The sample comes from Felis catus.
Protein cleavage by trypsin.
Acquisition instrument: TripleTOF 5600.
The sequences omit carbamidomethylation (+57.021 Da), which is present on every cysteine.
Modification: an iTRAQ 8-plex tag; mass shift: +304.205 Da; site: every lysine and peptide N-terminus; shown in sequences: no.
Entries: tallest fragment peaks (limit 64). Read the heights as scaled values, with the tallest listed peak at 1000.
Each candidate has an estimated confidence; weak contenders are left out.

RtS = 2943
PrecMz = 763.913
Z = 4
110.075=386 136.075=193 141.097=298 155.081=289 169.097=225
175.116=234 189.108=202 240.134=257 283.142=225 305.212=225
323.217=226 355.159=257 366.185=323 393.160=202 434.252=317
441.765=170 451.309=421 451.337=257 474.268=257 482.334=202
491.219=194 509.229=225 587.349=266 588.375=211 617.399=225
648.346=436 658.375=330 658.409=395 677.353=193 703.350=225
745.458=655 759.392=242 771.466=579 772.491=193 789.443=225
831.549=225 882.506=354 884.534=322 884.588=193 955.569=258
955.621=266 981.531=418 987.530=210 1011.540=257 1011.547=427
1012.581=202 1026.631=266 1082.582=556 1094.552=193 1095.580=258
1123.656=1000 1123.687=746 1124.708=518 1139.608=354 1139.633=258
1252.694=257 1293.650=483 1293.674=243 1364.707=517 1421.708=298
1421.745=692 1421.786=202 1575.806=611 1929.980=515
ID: AQLQHEAGPGAGPGPGAEPAALLALLGER
How sure: 0.99
Other possibilities: none in contention
Formula: C127[13C]7H218N39[15N]O41
Calculated monoisotopic mass: 3051.6408 Da
Matched intensity: 40%
Protein: Fibrinogen C-terminal domain-containing protein (ANGPTL6, A0ABI8AS90)
Residues: 175-203
Protein's organism: Felis catus
Order not shown by the fragments: A1-L3, P9-G10, P13-G14, P15-E18, A20-L22, L23-A24, L26-E28
Assignments: y11 = 1123.687 | b12 = 1421.745 | b4 = 745.458 | b14 = 1575.806 | y7 = 771.466 | b7 = 1082.582 | b11 = 1364.707 | b18 = 1929.980 | b6 = 1011.547 | b8 = 1139.608 | b5 = 882.506 | y5 = 587.349 | y10 = 1026.631 | internal PAA = 240.134 | internal EAGP = 355.159 | y4 = 474.268 | b10 = 1293.674 | y1 = 175.116 | whole tag = 305.212 | b3 = 617.399 | b5^2 = 441.765